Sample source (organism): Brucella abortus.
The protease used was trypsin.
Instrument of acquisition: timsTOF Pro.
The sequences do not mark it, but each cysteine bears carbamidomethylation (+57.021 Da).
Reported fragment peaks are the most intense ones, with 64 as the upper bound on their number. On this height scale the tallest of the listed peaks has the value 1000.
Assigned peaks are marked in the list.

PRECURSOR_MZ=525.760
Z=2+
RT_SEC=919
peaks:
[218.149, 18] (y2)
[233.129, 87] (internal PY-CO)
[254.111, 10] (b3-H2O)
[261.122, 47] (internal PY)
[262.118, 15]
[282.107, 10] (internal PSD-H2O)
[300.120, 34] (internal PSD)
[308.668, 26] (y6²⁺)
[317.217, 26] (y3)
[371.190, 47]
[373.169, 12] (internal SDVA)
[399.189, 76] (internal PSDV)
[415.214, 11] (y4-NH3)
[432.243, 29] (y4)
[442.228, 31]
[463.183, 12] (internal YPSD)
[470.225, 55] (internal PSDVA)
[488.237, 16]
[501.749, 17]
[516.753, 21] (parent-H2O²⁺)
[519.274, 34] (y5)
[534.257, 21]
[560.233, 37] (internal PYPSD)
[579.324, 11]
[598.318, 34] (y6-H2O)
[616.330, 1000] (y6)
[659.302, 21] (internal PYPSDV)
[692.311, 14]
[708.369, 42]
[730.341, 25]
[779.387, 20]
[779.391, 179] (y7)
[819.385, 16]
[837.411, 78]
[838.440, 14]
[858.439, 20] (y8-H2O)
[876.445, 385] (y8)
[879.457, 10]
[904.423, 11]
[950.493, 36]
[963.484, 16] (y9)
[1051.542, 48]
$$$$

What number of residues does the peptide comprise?
Its length is 10 residues.

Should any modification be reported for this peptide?
No modifications to list.

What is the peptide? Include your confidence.
SSPYPSDVAK
Estimated probability: 0.99
Apparently also in the isolation window: TLEEFREK/2 at m/z 526.27, with y4 579.324; y5 708.369; y6 837.411; y7 950.493